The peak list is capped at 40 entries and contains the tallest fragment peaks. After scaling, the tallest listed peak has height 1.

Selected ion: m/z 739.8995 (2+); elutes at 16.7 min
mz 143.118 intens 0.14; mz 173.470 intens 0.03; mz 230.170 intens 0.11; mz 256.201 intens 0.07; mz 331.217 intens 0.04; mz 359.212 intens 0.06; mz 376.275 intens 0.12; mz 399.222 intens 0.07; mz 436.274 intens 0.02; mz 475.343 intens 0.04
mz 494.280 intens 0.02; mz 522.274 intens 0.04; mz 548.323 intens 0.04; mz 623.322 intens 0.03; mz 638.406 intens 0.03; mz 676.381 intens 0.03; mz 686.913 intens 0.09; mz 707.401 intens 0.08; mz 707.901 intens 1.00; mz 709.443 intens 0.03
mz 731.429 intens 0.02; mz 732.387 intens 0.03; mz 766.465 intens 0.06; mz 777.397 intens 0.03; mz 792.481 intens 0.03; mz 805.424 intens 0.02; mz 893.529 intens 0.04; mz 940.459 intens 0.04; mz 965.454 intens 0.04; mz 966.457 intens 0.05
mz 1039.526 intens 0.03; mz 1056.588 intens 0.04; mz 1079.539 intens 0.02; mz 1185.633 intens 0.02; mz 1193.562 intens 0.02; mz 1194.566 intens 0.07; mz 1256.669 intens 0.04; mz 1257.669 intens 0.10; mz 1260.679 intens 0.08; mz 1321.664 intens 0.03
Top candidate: [+229.1629]-EYTM[+15.9949]AYVK[+229.1629] (probable)
Modified residues: a TMT 6/10/11-plex tag on the N-terminus, oxidation on M4 and a TMT 6/10/11-plex tag on K8
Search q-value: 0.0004
Protein match: Uncharacterized protein (CTHT_0025970, G0S697)
Protein positions: 398-405
Fragment assignments:
376.275: y1
475.343: y2
638.406: y3
709.443: y4
359.212: b1
522.274: b2
623.322: b3
792.481: y5-CH4SO
893.529: y6-CH4SO
1056.588: y7-CH4SO
777.397: b5-CH4SO
940.459: b6-CH4SO
1039.526: b7-CH4SO
331.217: a1
494.280: a2
707.901: parent-CH4SO++
230.170: whole tag

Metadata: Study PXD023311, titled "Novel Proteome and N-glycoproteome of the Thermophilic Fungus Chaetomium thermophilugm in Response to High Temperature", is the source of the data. Sampled organism(s): Thermochaetoides thermophila. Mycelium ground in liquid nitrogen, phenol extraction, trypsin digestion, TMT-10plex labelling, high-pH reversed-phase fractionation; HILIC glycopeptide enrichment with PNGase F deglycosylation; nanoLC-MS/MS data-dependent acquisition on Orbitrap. The sample: strain: CGMCC 3.17990; material: mycelium; medium: CCM medium; time: 3 days growth; temperature: 30, 50 and 55 °C mixed in one TMT set; fraction: 2. The proteins had been digested by trypsin. Instrument: Q Exactive Plus; fragmentation: HCD.